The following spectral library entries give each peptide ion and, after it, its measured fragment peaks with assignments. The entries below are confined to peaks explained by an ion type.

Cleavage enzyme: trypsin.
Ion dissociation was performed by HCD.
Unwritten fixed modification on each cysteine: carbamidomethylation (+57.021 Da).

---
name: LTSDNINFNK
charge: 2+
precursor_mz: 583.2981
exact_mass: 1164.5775
MZ: [129.103, 130.086, 147.113, 187.145, 197.129, 215.140, 261.157, 408.226, 522.268, 749.387, 864.425, 934.443, 951.452, 1052.515]
rel_int: [100, 28, 49, 99, 47, 51, 36, 23, 33, 19, 34, 20, 92, 28]
annotation: ["y1-H2O", "y1-NH3", "y1", "a2", "b2-H2O", "b2", "y2", "y3", "y4", "y6", "y7", "y8-NH3", "y8", "y9"]
Match confidence: 99%

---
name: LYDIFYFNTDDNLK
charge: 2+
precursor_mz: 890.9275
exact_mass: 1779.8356
MZ: [201.124, 229.119, 233.166, 249.160, 261.161, 277.156, 374.242, 376.190, 392.182, 489.268, 539.253, 604.299, 705.341, 819.387, 966.456, 1129.520, 1276.591, 1504.692]
rel_int: [18, 11, 12, 48, 14, 24, 11, 11, 100, 15, 11, 11, 14, 24, 39, 48, 47, 17]
annotation: ["DI-CO internal", "DI internal", "IF-CO internal", "a2", "IF internal", "b2", "y3", "DIF internal", "b3", "y4", "YDIF internal", "y5", "y6", "y7", "y8", "y9", "y10", "y12"]
Match confidence: 99%

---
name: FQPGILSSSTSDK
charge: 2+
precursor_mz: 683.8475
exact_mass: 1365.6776
MZ: [147.113, 268.167, 276.134, 546.284, 624.285, 711.322, 824.405, 994.500, 1073.559, 1091.560]
rel_int: [15, 14, 32, 35, 12, 23, 31, 18, 7, 100]
annotation: ["y1", "PGI internal", "b2", "y11(2+)", "y6", "y7", "y8", "y10", "y11-H2O", "y11"]
Match confidence: 99%

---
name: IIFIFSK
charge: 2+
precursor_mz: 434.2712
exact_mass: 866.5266
MZ: [120.081, 129.102, 130.087, 147.113, 199.181, 216.135, 227.176, 233.166, 234.145, 235.108, 261.160, 363.203, 374.243, 381.213, 408.226, 494.298, 641.367, 754.448]
rel_int: [33, 26, 10, 28, 100, 10, 21, 27, 34, 5, 50, 7, 10, 68, 7, 21, 72, 18]
annotation: ["immonium F", "y1-H2O", "y1-NH3", "y1", "a2", "y2-H2O", "b2", "IF-CO internal", "y2", "FS internal", "IF internal", "y3-H2O", "b3", "y3", "FIF internal", "y4", "y5", "y6"]
Match confidence: 98%

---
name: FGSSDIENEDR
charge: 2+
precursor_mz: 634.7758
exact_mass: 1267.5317
MZ: [175.120, 177.102, 205.098, 290.146, 292.131, 533.231, 662.273, 775.361, 890.390, 977.421, 1064.450, 1121.467]
rel_int: [59, 37, 84, 24, 23, 52, 98, 74, 63, 100, 73, 90]
annotation: ["y1", "a2", "b2", "y2", "b3", "y4", "y5", "y6", "y7", "y8", "y9", "y10"]
Match confidence: 99%